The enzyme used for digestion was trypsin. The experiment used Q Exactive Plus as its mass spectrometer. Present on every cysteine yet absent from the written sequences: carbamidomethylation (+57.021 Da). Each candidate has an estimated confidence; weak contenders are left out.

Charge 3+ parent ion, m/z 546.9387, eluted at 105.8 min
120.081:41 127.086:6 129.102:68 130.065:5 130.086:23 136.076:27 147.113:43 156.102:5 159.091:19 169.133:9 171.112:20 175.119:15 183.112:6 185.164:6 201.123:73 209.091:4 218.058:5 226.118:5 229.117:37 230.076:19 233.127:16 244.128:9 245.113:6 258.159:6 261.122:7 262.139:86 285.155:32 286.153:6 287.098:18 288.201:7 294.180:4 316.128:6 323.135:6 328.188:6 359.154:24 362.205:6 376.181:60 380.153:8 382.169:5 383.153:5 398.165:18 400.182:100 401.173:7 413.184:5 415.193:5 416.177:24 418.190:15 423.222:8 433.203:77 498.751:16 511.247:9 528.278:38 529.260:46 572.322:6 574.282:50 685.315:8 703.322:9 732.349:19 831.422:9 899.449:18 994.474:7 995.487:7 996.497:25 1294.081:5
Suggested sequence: DIVWEPPVEPDNTK
Match confidence: 99%
Other candidates: n/a
Chemical formula: C74H111N17O25 | Monoisotopic mass: 1637.7937 Da | Error: +0.3 ppm | Share of listed intensity explained: 35% | Bonds covered: 8 of 13 | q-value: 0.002 | Observed mass: 1637.794 Da | Residues the ladder does not order: D1-I2, W4-E5, P7-V8, P10-D11, N12-T13
Annotated peaks:
- a2, 201.12
- y1-H2O, 129.10
- y5, 574.28
- y1, 147.11
- int. IVWE, 528.28
- b2, 229.12
- y9, 996.50
- y1-NH3, 130.09
- imm. W, 159.09
- y8, 899.45
- y9 2+, 498.75
- y6, 703.32
- int. EPPV, 423.22
- y6-H2O, 685.32
- y3, 362.21
- b3, 328.19
- int. WEP, 413.18
- int. PPV, 294.18